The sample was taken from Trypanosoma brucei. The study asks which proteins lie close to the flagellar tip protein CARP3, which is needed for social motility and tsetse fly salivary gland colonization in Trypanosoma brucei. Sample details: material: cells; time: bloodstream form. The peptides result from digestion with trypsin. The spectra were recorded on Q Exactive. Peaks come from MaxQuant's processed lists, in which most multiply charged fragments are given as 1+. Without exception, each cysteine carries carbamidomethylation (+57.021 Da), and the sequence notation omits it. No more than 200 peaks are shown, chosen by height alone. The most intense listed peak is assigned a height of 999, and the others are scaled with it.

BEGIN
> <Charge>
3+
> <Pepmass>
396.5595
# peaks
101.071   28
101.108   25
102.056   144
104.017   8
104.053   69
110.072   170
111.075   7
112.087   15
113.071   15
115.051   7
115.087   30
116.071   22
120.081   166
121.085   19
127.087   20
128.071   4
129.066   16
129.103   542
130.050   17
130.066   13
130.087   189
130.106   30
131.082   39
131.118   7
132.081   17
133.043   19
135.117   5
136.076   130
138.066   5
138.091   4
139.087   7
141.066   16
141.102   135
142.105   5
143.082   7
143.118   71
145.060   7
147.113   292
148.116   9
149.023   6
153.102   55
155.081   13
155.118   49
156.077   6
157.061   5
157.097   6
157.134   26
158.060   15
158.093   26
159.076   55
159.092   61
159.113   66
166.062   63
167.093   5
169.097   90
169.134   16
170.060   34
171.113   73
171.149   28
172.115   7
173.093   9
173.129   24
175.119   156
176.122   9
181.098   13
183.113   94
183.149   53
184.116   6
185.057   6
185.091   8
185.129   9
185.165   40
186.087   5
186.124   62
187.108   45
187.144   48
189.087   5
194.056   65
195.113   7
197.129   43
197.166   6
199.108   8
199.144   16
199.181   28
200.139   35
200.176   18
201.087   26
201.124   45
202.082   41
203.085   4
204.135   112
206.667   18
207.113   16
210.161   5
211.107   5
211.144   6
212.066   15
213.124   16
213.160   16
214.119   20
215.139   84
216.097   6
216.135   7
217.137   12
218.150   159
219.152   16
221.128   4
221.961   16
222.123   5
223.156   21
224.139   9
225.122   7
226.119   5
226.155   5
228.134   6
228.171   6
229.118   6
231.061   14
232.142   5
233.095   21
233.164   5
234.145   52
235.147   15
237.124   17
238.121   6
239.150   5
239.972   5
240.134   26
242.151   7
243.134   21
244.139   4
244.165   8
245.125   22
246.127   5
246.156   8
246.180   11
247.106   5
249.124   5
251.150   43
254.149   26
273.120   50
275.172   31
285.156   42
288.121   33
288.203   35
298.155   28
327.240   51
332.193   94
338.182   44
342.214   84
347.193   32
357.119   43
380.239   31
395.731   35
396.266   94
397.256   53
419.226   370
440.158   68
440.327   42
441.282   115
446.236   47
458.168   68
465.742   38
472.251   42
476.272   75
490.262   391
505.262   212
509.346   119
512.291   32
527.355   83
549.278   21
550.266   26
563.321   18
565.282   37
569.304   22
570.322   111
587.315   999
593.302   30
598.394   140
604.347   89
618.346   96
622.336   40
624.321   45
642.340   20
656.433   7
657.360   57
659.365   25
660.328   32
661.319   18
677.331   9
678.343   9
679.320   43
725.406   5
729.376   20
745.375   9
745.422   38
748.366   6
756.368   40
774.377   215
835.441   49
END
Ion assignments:
* 147.113 = y1
* 218.150 = y2
* 347.193 = y3
* 505.262 = y5
* 618.346 = y6
* 200.139 = b2
* 342.214 = b4
* 441.282 = b5
* 570.322 = b6
* 129.103 = y1-H2O
* 130.087 = y1-NH3
* 201.124 = y2-NH3
* 729.376 = y7-H2O
* 183.113 = b2-NH3
* 254.149 = b3-NH3
* 127.087 = b3-H2O++
* 101.108 = a1
* 102.056 = immonium E
* 148.116 = y1 isotope
* 184.116 = b2-NH3 isotope
* 219.152 = y2 isotope
Putative peptide: KAAAVELSAEAK [near certain]
Mods: none
Formula: C51H90N14O18
Calculated monoisotopic mass: 1186.6558 Da
Precursor mass error: +0.8 ppm
Share of listed intensity explained: 23%
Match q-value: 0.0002
Neutral mass: 1186.657 Da
Order taken from the database: K1-A2, S8-A9